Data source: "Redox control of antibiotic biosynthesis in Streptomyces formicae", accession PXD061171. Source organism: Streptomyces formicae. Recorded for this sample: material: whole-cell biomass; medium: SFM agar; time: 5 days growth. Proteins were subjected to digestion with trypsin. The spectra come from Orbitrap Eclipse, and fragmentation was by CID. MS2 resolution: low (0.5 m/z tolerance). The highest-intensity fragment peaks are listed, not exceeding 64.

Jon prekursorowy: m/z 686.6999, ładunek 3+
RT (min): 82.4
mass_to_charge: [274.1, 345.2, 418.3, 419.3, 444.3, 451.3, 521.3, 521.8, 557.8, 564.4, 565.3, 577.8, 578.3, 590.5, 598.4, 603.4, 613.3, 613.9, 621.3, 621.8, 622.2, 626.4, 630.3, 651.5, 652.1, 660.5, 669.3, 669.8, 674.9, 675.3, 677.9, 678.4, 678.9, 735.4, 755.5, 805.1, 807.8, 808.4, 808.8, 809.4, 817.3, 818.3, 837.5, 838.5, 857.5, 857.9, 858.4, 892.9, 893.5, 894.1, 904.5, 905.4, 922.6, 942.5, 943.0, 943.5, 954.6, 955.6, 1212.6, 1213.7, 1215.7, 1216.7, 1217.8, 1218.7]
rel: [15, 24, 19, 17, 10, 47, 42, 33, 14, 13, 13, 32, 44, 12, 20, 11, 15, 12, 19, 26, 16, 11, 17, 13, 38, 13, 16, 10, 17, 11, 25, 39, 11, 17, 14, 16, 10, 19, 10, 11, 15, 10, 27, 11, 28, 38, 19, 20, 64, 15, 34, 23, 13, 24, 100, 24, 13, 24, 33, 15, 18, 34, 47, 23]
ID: (tmtpro)-VQAYAFGLSEDEVAVR
Confidence in the match: fairly confident, 90%
Chemical formula: C86[13C]7H145N21[15N]2O29
Theoretical neutral mass: 2057.0754 Da
Share of listed intensity explained: 23%
Protein: Acetyltransferase (KY5_5843, A0A291QGN0)
Position in protein: 22-37
Taxon: Streptomyces formicae
Precursor neutral mass: 2057.078 Da
Fragment matches:
- 274.1: y2+
- 345.2: y3+
- 444.3: y4+
- 817.3: y7+
- 904.5: y8+
- 603.4: b3+
- 837.5: b5+
- 578.3: b8++
- 621.8: b9++
- 807.8: b12++
- 857.9: b13++
- 892.9: b14++
- 942.5: b15++
- 838.5: b5+ iso1
- 905.4: y8+ iso1